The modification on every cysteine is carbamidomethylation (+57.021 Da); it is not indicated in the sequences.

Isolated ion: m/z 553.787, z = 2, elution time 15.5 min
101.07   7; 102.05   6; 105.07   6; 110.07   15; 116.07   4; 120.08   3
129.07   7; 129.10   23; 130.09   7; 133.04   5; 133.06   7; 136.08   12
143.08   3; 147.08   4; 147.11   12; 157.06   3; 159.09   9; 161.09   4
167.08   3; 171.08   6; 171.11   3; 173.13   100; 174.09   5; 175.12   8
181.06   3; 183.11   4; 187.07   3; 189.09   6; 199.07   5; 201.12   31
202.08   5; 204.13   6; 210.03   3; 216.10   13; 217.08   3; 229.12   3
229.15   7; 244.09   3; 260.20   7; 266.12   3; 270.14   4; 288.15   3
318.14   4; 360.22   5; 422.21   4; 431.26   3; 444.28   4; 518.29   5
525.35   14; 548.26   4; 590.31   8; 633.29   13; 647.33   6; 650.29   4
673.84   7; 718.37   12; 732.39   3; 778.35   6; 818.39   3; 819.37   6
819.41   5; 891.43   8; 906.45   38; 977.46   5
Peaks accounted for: imm. Q at 101.07 | y1-H2O at 129.10 | y1-NH3 at 130.09 | y1 at 147.11 | ST-CO internal at 161.09 | ST-H2O internal at 171.08 | a2 at 173.13 | b2-H2O at 183.11 | ST internal at 189.09 | b2 at 201.12 | QS internal at 216.10 | DL internal at 229.12 | QD internal at 244.09 | y2 at 260.20 | b3-H2O at 270.14 | b3 at 288.15 | y5 at 590.31 | y6 at 718.37 | y7 at 819.41 | y8 at 906.45
Best hit: SLSTQSQDLK (confident, 99%)
PTMs: none
Elemental formula: C45H79N13O19
Explained intensity: 54%
Bonds covered: 6 of 9
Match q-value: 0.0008
Protein: Uncharacterized protein LOC116289999 (LOC116289999, A0A6P8HJQ9)
Order not shown by the fragments: S1-L2, S6-D8

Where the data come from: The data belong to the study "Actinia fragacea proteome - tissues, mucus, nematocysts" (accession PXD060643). Sample species: Actinia fragacea. Conditions of this sample: extract: SDT buffer protein extract, trypsin digest. Peptides were generated by digestion with trypsin. Spectra were recorded on Q Exactive HF using HCD fragmentation.